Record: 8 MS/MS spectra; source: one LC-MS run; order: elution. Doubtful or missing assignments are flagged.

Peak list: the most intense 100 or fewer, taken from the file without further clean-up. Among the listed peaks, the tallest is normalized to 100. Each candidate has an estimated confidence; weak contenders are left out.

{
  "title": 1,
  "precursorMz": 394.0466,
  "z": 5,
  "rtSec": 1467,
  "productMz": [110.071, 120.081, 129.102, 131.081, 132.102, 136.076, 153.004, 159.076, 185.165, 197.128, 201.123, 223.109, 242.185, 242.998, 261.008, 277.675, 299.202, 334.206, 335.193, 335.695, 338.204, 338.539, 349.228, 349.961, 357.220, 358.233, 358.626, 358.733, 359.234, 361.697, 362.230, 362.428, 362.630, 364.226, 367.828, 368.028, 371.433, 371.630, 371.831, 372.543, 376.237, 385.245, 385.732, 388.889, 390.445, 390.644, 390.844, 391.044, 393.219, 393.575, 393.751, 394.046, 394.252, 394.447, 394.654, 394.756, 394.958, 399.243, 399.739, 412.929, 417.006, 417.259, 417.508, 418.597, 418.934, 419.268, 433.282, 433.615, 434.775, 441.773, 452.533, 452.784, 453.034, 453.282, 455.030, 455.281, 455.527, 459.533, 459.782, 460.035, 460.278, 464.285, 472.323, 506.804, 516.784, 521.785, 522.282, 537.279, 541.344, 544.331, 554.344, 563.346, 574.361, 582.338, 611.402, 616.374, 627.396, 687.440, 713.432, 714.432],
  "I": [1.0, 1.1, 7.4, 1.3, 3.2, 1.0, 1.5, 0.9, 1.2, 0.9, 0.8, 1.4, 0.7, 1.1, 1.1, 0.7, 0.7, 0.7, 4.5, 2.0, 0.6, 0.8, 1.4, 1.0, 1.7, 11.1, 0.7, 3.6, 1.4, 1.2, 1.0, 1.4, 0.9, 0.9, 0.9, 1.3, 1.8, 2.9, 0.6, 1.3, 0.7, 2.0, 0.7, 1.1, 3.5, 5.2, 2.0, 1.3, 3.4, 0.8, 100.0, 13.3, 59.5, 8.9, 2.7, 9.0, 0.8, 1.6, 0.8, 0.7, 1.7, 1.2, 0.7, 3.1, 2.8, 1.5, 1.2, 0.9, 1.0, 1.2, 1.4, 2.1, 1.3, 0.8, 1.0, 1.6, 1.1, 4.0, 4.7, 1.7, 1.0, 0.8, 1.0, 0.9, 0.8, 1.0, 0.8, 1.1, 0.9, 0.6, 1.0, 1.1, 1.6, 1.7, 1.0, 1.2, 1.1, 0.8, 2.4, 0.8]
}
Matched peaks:
132.10 y_1
616.37 y_6
713.43 y_7
357.22 y_7++
433.28 y_12+++
554.34 b_4
277.68 b_4++
335.19 b_5++
399.24 b_6++
506.80 b_8++
338.20 b_8+++
563.35 b_9++
627.40 b_10++
418.60 b_10+++
541.34 y_5-H2O
390.45 precursor-H2O^5
390.64 precursor-NH3^5
394.05 precursor^5
582.34 int(PGTRVA)
335.70 b_5++ isotope
338.54 b_8+++ isotope
390.84 precursor-NH3^5 isotope
391.04 precursor-NH3^5 2nd isotope
418.93 b_10+++ isotope
419.27 b_10+++ 2nd isotope
433.62 y_12+++ isotope
714.43 y_7 isotope
Possible sequences:
* RRQLDKSKLKPGTRVAL, probability 99%
Monoisotopic mass: 1965.1960 Da
Protein's organism: Homo sapiens

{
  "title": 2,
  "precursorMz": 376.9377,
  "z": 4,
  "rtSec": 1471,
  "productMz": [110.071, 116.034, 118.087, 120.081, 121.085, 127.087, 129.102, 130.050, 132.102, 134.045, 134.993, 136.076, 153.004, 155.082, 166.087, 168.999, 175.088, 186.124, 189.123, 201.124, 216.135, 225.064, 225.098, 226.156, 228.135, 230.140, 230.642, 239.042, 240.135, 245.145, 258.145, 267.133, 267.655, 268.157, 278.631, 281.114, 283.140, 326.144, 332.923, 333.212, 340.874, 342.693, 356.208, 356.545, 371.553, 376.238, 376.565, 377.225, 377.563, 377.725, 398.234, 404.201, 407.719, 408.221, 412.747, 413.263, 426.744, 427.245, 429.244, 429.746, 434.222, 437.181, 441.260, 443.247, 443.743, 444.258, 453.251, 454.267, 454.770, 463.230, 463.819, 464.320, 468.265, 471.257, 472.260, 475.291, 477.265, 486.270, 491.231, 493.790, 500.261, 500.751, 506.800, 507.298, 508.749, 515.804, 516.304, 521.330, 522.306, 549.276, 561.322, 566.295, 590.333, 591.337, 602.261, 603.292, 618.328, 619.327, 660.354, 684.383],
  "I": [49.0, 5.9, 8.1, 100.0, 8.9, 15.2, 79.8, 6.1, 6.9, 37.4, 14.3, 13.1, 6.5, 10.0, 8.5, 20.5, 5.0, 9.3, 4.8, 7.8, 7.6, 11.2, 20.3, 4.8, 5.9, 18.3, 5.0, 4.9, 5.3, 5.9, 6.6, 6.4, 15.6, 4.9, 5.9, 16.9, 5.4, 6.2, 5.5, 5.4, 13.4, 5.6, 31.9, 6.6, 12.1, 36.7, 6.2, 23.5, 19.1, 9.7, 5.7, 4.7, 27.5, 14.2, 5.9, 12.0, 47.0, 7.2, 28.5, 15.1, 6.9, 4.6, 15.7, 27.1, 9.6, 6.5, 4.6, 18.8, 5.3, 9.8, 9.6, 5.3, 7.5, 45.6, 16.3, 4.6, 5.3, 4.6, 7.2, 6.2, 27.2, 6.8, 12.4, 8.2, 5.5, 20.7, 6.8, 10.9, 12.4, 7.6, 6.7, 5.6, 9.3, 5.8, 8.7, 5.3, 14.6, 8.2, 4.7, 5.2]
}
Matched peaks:
166.09 y_1
267.13 y_2
404.20 y_3
491.23 y_4
155.08 b_2
407.72 b_9++
443.25 b_10++
602.26 y_5-H2O
127.09 a_2
326.14 int(SHT)
110.07 immonium H
120.08 immonium F
121.09 immonium F isotope
408.22 b_9++ isotope
Possible sequences:
* GPKGFGRGGAESHTF, probability 99%
Monoisotopic mass: 1503.7219 Da
Protein's organism: Homo sapiens
Probable co-eluting peptide: NRGIKDLSKV, 3+, precursor 377.23. Ions: y_1 118.09, y_3 333.21, b_4 441.26, y_5 561.32, b_6 684.38

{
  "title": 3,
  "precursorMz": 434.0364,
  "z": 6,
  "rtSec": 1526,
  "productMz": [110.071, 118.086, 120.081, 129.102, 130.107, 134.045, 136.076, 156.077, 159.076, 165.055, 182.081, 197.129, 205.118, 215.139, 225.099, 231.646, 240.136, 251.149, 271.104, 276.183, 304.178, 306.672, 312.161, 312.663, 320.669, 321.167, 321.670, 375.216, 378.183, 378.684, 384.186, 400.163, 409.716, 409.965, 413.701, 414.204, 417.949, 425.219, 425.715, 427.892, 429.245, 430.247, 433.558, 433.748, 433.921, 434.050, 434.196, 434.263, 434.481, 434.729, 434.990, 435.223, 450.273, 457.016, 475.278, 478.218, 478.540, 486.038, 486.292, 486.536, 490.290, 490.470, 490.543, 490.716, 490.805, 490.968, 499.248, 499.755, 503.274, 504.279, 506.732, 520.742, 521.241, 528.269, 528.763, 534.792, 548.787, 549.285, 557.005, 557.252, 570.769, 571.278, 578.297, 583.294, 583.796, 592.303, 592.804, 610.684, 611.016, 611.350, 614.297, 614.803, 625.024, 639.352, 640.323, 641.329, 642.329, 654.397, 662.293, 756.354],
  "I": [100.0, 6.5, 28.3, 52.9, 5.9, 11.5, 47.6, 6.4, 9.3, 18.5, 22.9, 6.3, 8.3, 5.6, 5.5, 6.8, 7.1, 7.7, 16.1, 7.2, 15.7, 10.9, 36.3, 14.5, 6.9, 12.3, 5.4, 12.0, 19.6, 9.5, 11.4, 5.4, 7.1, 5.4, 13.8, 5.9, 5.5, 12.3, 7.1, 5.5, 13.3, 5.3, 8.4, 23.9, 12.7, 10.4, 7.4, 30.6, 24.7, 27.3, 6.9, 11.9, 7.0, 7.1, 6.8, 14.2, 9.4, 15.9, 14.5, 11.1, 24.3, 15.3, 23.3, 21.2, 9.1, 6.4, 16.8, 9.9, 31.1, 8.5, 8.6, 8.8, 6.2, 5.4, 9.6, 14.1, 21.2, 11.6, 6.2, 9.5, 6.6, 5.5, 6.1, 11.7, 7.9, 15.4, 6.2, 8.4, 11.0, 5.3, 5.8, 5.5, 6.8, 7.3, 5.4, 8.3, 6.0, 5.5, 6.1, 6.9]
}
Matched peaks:
134.05 y_1
271.10 y_2
384.19 y_3
641.33 y_5
321.17 y_5++
756.35 y_6
520.74 y_8++
304.18 b_2
375.22 b_3
503.27 b_5
640.32 b_6
320.67 b_6++
378.18 b_7++
413.70 b_8++
478.22 b_9++
506.73 b_10++
662.29 b_13++
312.16 b_6-NH3++
276.18 a_2
475.28 a_5
400.16 int(HFD)
110.07 immonium H
120.08 immonium F
312.66 b_6-NH3++ isotope
321.67 y_5++ isotope
378.68 b_7++ isotope
414.20 b_8++ isotope
504.28 b_5 isotope
521.24 y_8++ isotope
642.33 y_5 isotope
Possible sequences:
* RFAAGHDAEGSHSHVHFDEKLHD, probability 99%
Monoisotopic mass: 2598.1748 Da
Protein's organism: Homo sapiens

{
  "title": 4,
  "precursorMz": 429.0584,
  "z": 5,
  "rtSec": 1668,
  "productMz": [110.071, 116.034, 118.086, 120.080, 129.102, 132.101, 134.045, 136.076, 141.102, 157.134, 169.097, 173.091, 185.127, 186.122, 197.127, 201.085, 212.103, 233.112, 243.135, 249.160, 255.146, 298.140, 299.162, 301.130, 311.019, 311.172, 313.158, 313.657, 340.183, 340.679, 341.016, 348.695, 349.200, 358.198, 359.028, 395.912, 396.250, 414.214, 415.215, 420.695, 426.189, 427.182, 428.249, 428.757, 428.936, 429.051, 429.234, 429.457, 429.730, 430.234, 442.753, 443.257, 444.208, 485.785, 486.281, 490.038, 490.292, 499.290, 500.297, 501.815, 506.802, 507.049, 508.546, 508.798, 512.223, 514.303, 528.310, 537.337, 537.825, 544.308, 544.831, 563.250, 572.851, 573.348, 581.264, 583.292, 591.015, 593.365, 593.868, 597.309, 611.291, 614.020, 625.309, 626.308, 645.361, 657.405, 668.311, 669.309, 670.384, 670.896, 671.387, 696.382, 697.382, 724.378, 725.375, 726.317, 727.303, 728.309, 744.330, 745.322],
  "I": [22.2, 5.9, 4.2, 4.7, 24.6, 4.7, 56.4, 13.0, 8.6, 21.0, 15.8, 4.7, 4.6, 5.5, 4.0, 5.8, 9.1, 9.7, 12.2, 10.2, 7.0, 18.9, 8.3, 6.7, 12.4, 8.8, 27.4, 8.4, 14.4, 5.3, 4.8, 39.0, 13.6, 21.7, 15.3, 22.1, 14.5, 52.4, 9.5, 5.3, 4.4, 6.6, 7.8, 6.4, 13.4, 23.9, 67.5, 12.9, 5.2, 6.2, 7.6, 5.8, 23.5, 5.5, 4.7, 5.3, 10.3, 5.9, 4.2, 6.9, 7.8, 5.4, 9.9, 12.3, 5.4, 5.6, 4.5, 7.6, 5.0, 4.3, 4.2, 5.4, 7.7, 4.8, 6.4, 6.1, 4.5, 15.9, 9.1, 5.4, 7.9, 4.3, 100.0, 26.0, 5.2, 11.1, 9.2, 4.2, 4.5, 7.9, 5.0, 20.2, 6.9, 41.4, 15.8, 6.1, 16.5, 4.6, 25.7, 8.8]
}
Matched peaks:
118.09 y_1
255.15 y_2
501.82 y_8++
537.34 y_9++
572.85 y_10++
185.13 b_2
442.75 b_8++
499.29 b_9++
490.29 b_9-H2O++
157.13 a_2
110.07 immonium H
443.26 b_8++ isotope
573.35 y_10++ isotope
Possible sequences:
* ALKRAQSELAAHQKKILHV, probability 90%
Monoisotopic mass: 2140.2593 Da
Protein's organism: Homo sapiens

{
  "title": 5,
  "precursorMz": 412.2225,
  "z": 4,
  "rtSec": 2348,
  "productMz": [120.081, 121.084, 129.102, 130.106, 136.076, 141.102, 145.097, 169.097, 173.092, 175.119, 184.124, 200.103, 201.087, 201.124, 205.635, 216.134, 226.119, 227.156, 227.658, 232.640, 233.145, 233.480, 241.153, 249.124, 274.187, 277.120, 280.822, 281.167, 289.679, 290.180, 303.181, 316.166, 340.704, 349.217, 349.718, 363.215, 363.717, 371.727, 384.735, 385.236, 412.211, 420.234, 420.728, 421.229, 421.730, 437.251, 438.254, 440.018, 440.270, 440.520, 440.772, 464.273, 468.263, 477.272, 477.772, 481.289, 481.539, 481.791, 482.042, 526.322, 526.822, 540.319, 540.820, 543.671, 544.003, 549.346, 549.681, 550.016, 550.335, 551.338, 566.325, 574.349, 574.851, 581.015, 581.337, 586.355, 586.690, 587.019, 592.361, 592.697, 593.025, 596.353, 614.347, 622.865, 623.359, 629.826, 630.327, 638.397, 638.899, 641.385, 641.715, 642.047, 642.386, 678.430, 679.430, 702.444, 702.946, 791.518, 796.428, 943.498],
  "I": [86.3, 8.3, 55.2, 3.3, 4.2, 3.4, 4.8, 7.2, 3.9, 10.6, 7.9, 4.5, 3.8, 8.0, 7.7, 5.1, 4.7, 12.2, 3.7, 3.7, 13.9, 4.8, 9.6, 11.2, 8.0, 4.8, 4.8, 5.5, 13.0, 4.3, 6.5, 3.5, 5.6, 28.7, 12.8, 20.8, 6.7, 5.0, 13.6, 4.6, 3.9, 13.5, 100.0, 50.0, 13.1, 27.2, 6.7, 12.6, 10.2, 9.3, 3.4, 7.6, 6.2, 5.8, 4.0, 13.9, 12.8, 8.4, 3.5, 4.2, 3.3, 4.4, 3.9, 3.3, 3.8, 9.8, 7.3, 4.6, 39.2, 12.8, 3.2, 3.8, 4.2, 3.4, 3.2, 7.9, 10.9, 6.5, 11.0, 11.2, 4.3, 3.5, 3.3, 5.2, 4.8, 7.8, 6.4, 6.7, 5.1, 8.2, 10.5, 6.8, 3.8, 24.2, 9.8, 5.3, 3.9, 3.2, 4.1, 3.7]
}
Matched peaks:
468.26 y_4
596.35 y_5
796.43 y_7
943.50 y_8
629.83 y_11++
173.09 b_2
200.10 y_2-H2O
201.09 y_2-NH3
226.12 y_4-NH3++
145.10 a_2
120.08 immonium F
121.08 immonium F isotope
630.33 y_11++ isotope
Possible sequences:
* ATSKPAFFAEKLHQA, probability 99%
Monoisotopic mass: 1644.8624 Da
Protein's organism: Homo sapiens

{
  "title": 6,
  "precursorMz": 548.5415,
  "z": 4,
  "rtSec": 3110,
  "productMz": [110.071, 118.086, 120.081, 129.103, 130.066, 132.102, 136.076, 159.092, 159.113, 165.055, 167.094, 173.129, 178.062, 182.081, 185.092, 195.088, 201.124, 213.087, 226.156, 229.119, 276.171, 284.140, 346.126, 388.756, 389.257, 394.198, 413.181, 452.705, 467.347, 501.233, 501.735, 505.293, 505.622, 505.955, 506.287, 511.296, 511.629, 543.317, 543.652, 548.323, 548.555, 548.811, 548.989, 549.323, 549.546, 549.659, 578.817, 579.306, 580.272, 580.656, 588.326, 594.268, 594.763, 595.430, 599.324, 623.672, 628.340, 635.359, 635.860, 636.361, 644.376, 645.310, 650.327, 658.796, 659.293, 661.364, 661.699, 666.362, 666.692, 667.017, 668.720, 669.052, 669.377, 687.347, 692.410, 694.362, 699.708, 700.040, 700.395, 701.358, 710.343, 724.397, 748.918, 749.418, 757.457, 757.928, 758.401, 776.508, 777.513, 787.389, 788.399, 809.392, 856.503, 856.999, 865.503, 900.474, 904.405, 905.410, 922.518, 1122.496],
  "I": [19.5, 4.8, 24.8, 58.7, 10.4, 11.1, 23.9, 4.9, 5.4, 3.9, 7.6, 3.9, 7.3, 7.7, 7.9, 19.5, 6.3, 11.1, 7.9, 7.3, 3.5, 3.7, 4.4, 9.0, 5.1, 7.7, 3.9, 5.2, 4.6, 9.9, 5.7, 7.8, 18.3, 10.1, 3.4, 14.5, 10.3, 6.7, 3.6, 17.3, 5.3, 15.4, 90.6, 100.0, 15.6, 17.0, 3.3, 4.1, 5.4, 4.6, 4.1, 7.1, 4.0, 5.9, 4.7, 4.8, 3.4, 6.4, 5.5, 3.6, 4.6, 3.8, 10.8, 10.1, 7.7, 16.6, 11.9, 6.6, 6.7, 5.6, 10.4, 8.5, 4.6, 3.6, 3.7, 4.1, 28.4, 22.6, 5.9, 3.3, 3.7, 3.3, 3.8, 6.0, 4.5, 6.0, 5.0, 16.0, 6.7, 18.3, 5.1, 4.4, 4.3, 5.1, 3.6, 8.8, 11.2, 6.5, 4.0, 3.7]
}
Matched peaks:
182.08 y_1
776.51 y_6
388.76 y_6++
644.38 y_10++
666.36 y_16+++
195.09 b_2
904.41 b_8
452.71 b_8++
501.23 b_9++
594.27 b_10++
658.80 b_11++
167.09 a_2
413.18 int(PWE)
595.43 int(PKKLK)
110.07 immonium H
120.08 immonium F
136.08 immonium Y
159.09 immonium W
389.26 y_6++ isotope
501.74 b_9++ isotope
659.29 b_11++ isotope
666.69 y_16+++ isotope
777.51 y_6 isotope
905.41 b_8 isotope
Possible sequences:
* GHFGRDSFPWEVPKKLKY, probability 90%
Monoisotopic mass: 2190.1374 Da
Protein's organism: Homo sapiens

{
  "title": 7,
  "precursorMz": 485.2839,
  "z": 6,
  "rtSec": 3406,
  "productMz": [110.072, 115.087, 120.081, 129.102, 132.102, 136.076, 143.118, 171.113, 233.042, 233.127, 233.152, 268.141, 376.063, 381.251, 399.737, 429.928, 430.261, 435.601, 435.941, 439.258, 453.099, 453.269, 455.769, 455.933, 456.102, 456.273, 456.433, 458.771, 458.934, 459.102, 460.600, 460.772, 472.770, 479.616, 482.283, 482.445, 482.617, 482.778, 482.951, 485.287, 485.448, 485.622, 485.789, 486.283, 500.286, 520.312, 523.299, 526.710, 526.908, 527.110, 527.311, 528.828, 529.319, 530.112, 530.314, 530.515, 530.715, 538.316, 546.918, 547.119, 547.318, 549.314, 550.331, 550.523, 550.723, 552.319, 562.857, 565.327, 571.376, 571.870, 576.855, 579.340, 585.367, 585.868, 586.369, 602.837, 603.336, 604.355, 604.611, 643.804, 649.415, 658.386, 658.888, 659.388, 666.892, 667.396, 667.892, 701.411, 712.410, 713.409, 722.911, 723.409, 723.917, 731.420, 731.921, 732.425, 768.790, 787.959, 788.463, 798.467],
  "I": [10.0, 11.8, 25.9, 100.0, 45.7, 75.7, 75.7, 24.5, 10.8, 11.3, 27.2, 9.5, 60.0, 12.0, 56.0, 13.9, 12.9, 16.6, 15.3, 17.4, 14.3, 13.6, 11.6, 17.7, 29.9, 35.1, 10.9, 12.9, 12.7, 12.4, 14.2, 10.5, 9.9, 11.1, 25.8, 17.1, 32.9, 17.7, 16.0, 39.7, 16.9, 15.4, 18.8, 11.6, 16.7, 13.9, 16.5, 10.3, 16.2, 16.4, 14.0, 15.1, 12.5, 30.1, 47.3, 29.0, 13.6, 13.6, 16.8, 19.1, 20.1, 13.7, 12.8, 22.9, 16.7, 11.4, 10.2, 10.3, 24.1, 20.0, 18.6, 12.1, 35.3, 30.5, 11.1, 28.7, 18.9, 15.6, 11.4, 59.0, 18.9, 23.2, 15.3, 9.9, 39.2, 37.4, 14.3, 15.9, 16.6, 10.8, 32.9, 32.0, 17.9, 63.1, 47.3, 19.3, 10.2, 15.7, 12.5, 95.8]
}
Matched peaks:
132.10 y_1
233.15 y_2
538.32 y_9++
602.84 y_10++
482.62 y_12+++
528.83 b_8++
585.37 b_9++
666.89 b_10++
731.42 b_11++
787.96 b_12++
268.14 b_2-NH3
520.31 b_8-NH3++
576.86 b_9-NH3++
658.39 b_10-NH3++
722.91 b_11-NH3++
482.28 precursor-H2O^6
482.45 precursor-NH3^6
485.29 precursor^6
120.08 immonium F
136.08 immonium Y
482.95 y_12+++ isotope
585.87 b_9++ isotope
586.37 b_9++ 2nd isotope
603.34 y_10++ isotope
658.89 b_10-NH3++ isotope
659.39 b_10-NH3++ 2nd isotope
667.40 b_10++ isotope
667.89 b_10++ 2nd isotope
723.41 b_11-NH3++ isotope
723.92 b_11-NH3++ 2nd isotope
731.92 b_11++ isotope
732.43 b_11++ 2nd isotope
788.46 b_12++ isotope
Possible sequences:
* QRLKFRLNLYELKEGRQIKPYTL, probability 90%
Monoisotopic mass: 2905.6654 Da
Protein's organism: Homo sapiens

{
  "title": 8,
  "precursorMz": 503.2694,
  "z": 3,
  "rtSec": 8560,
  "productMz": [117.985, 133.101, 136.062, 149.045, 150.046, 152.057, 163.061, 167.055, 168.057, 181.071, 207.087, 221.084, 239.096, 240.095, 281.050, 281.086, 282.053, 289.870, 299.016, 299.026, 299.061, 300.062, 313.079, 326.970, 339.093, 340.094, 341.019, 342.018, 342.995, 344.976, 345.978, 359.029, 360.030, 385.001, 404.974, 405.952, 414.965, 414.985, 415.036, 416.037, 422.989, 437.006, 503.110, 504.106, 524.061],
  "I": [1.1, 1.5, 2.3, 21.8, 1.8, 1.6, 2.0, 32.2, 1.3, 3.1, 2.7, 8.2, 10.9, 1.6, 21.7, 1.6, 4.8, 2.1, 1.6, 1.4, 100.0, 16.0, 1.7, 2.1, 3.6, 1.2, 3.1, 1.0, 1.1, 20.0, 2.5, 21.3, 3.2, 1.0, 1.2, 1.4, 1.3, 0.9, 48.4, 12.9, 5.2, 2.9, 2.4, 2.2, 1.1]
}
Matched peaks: none
Possible sequences: unidentified

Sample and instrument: The study's record names Escherichia coli and Homo sapiens. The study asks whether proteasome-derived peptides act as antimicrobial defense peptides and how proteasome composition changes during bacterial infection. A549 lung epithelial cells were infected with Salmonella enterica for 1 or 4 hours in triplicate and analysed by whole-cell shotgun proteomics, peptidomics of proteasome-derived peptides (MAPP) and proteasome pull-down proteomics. Sample conditions: strain: A549; material: cells. Undigested sample; no protease applied. These are HCD spectra acquired on Orbitrap Exploris 480.